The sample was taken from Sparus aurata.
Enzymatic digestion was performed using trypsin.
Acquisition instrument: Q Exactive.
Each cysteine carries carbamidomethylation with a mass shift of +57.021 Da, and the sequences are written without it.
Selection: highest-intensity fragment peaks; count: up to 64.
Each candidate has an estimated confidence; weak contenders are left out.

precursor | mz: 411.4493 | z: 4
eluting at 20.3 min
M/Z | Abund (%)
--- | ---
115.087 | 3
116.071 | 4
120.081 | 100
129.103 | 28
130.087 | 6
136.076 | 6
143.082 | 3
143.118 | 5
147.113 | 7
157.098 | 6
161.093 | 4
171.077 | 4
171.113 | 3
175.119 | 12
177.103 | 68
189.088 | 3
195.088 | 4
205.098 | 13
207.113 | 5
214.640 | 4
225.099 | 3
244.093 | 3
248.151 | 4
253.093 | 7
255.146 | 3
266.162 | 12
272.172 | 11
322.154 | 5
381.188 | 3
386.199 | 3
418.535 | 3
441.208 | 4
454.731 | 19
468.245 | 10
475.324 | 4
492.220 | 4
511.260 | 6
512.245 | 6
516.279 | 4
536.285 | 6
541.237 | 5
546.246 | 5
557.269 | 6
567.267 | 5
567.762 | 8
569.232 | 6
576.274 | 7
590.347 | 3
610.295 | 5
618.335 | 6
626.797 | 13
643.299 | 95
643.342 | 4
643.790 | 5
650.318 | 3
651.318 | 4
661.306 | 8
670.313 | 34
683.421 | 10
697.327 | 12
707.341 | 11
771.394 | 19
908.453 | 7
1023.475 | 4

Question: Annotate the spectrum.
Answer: F immonium (120.08) | y5 (643.30) | GF-CO internal (177.10) | y11++ (670.31) | a2 (129.10) | y7++ (454.73) | y6 (771.39) | y10++ (626.80) | GF internal (205.10) | HK internal (266.16) | y1 (175.12) | y2 (272.17) | y9-NH3++ (567.76) | y11-H2O++ (661.31) | y7 (908.45) | DH internal (253.09) | y9++ (576.27) | b2 (157.10) | y8++ (512.25) | y9-H2O++ (567.27) | y5++ (322.15) | y4 (546.25) | ST-H2O internal (171.08) | y8 (1023.48) | ST-CO internal (161.09) | DHK internal (381.19) | y2-NH3 (255.15) | DH-CO internal (225.10) | ST internal (189.09) | QD internal (244.09) | y6++ (386.20)

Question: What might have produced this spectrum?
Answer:
1. VGFSTQDHKPCNPR (0.99)

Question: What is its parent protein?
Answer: Protein phosphatase 1B (ppm1bb, A0A671YX04), residues 156 to 169.

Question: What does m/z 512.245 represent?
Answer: The peak at m/z 512.245 comes from y8++, that is, the last 8 residues (DHKPCNPR), charge 2+.

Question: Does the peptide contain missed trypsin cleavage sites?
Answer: No missed cleavages.